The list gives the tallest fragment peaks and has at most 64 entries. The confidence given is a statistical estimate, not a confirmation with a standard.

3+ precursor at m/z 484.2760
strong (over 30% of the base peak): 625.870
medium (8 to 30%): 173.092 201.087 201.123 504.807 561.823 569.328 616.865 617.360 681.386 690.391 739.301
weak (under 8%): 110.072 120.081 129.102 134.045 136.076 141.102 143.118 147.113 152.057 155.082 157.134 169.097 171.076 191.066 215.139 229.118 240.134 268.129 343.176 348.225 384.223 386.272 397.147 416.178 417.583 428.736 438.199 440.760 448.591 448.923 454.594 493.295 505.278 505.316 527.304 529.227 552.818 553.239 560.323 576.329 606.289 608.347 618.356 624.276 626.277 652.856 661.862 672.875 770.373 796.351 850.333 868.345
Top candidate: AELEALERRVHK (0.99)
Error: +0.7 ppm | Intensity explained: 63% | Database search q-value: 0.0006 | Protein's organism: Homo sapiens | Measured neutral mass: 1449.806 Da | Residues whose order the peaks leave open: A5-E7, R8-H11
Labelled peaks: 110.07 (imm. H); 129.10 (y1-H2O); 147.11 (y1); 173.09 (a2); 201.09 (b2); 348.23 (y5++); 417.58 (y10+++); 504.81 (y8++); 560.32 (y9-H2O++); 569.33 (y9++); 616.87 (y10-H2O++); 617.36 (y10-NH3++); 625.87 (y10++); 652.86 (b11++); 681.39 (y11-H2O++); 690.39 (y11++)

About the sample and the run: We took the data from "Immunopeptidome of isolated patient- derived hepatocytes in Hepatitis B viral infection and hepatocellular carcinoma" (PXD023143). This sample is of Homo sapiens origin. Experimental condition: extract: HLA-I bound peptides (immunoprecipitation). The peptides were analyzed without enzymatic digestion. The spectra come from Orbitrap Fusion Lumos, and fragmentation was by HCD.